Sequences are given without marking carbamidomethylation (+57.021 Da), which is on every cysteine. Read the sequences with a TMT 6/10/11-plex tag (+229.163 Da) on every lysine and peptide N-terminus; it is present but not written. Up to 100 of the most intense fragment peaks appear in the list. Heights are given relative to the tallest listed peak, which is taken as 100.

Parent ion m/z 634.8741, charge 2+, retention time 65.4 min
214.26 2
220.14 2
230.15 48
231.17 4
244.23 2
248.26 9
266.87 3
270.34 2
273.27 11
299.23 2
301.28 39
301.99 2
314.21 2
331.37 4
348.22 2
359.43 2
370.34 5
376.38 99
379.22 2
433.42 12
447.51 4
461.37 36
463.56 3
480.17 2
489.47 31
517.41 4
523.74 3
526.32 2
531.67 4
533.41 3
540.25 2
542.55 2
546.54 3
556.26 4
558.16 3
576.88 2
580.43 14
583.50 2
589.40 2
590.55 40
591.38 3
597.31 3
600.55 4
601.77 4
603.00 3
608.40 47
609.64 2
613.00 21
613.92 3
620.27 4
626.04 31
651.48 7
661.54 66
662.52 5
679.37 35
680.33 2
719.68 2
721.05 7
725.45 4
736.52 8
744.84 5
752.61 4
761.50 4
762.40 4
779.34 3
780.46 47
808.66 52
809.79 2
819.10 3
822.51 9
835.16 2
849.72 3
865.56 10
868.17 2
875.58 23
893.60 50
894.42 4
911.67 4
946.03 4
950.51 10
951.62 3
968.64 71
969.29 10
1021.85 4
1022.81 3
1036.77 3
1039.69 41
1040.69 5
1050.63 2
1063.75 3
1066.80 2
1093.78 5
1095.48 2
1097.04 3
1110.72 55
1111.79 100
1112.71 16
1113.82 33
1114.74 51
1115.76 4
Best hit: ACFATIK [99%]
PTMs: only the fixed ones; Calculated mass: 1267.7364 Da; Error: -2.2 ppm; Bond coverage: 6 of 6; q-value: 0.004; Protein match: Isocitrate dehydrogenase [NAD] subunit alpha, mitochondrial (Idh3a, Q9D6R2); Organism: Mus musculus; Precursor neutral mass: 1267.734 Da; Residues whose order the peaks leave open: none
Fragment annotation:
376.38,y1
968.64,y6
661.54,y4
808.66,y5
893.60,b6
608.40,b3
780.46,b5
590.55,y3
301.28,b1
461.37,b2
679.37,b4
489.47,y2
626.04,prec-H2O 2+
875.58,b6-H2O
580.43,a3
433.42,a2
273.27,a1
865.56,a6
651.48,a4
662.52,y4 M+1
762.40,b5-H2O
894.42,b6 M+1
809.79,y5 M+1
680.33,b4 M+1
359.43,y1-NH3

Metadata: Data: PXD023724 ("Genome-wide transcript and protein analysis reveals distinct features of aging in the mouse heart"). organism=Mus musculus. Sample details: strain: Diversity Outbred; material: heart; mixed in run: 10 mice of ages 6, 12 and 18 months, both sexes. Proteolysis: trypsin. Instrument and fragmentation method: Orbitrap Fusion, CID. Fragment tolerance: 0.5 m/z.